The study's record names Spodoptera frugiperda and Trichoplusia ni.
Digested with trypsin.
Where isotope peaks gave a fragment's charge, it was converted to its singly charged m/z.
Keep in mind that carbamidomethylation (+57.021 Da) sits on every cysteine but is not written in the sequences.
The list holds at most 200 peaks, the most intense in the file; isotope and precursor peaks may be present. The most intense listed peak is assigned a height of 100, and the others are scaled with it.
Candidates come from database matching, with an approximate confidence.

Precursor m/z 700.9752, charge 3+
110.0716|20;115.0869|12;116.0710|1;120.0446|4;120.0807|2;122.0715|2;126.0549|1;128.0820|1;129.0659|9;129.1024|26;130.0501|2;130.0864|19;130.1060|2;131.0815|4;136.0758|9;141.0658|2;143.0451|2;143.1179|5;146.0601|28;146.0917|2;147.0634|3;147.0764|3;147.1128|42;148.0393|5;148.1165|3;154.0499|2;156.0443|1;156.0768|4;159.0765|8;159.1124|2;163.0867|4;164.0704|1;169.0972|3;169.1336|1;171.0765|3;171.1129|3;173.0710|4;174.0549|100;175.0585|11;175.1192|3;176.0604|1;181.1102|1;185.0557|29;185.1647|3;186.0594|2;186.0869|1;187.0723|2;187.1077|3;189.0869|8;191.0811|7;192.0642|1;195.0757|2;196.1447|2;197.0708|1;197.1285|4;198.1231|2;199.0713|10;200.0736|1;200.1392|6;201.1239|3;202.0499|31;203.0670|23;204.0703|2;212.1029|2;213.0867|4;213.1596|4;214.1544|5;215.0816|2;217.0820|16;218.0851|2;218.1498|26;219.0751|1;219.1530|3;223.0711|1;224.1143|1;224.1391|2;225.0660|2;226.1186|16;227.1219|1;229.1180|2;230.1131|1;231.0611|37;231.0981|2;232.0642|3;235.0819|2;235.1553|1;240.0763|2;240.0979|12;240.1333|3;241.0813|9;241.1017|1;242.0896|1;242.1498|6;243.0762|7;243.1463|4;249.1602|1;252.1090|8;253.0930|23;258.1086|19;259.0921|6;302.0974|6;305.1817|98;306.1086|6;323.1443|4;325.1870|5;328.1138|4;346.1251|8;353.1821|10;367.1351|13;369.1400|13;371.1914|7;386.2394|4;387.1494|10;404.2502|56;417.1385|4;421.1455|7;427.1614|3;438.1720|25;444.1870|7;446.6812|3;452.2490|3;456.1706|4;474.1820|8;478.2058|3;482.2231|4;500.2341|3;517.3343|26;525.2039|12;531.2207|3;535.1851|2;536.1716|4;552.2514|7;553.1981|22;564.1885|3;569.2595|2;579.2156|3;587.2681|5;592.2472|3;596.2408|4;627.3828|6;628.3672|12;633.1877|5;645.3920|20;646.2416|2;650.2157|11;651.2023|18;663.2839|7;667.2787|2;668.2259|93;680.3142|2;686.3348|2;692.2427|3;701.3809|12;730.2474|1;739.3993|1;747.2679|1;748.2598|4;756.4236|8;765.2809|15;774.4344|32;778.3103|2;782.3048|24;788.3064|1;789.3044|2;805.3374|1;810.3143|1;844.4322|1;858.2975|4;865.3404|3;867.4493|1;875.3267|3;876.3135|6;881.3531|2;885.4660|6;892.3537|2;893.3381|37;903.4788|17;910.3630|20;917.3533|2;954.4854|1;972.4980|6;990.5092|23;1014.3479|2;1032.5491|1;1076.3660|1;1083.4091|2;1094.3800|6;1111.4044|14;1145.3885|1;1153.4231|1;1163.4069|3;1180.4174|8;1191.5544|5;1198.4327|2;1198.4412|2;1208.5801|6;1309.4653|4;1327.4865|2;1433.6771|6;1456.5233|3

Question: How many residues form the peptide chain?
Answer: 18 residues long.

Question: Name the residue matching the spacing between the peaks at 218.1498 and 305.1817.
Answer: Gap 87.0319: serine (S), residue mass 87.0320.

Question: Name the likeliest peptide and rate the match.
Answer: DDANHDPQW[+31.9898]SEEQIVSAK
Reliability: probable
Also possible: none

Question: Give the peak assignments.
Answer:
ion	m/z
y1	147.1128
y2	218.1498
y3	305.1817
y4	404.2502
y5	517.3343
y6	645.3920
y7	774.4344
y8	903.4788
y9	990.5092
y10	1208.5801
y12	1433.6771
b2	231.0611
b3	302.0974
b5	553.1981
b6	668.2259
b7	765.2809
b8	893.3381
b9	1111.4044
b10	1198.4412
b11	1327.4865
b12	1456.5233
y1-H2O	129.1024
y1-NH3	130.0864
y2-H2O	200.1392
y2-NH3	201.1239
y4-H2O	386.2394
y6-H2O	627.3828
y6-NH3	628.3672
y7-H2O	756.4236
y8-H2O	885.4660
y9-H2O	972.4980
y10-NH3	1191.5544
b5-H2O	535.1851
b5-NH3	536.1716
b6-H2O	650.2157
b6-NH3	651.2023
b7-H2O	747.2679
b7-NH3	748.2598
b8-H2O	875.3267
b8-NH3	876.3135
b8-H2O++	438.1720
b9-NH3	1094.3800
b10-H2O	1180.4174
b11-H2O	1309.4653
a2	203.0670
a5	525.2039
a8	865.3404
a9	1083.4091
int(SA-CO)	131.0815
int(SA-H2O)	141.0658
int(SA)	159.0765
int(VS-CO)	159.1124
int(VS-H2O)	169.0972
int(IV-CO)	185.1647
int(AN)	186.0869
int(DA)	187.0723
int(VS)	187.1077
int(SE-CO)	189.0869
int(PQ-CO)	198.1231
int(SE-H2O)	199.0713
int(DP)	213.0867
int(IV)	213.1596
int(QI-CO)	214.1544
int(SE)	217.0820
int(NH-CO)	224.1143
int(PQ)	226.1186
int(EQ-CO)	230.1131
int(EE-CO)	231.0981
int(EQ-H2O)	240.0979
int(EE-H2O)	241.0813
int(QI)	242.1498
int(NH)	252.1090
int(HD)	253.0930
int(EQ)	258.1086
int(EE)	259.0921
int(W[+31.9898]S)	306.1086
int(ANH)	323.1443
int(SEE-H2O)	328.1138
int(SEE)	346.1251
int(EQI-H2O)	353.1821
int(NHD)	367.1351
int(EEQ-H2O)	369.1400
int(EQI)	371.1914
int(EEQ)	387.1494
int(PQW[+31.9898])	444.1870
int(SEEQ)	474.1820
int(HDPQ)	478.2058
int(EEQI)	500.2341
int(PQW[+31.9898]S)	531.2207
int(W[+31.9898]SEE)	564.1885
int(PQW[+31.9898]SEE)	789.3044
imm H	110.0716
y1-H2O isotope	130.1060
y1 isotope	148.1165
int(SE-H2O) isotope	200.0736
a2 isotope	204.0703
int(SE) isotope	218.0851
y2 isotope	219.1530
int(PQ) isotope	227.1219
b2 isotope	232.0642
int(EQ-H2O) isotope	241.1017

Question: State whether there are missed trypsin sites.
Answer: No, none.

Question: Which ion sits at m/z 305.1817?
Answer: For m/z 305.1817, the assignment is y3: the last 3 residues (SAK), charge 1+.

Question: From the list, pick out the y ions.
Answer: y1, y2, y3, y4, y5, y6, y7, y8, y9, y10 and y12.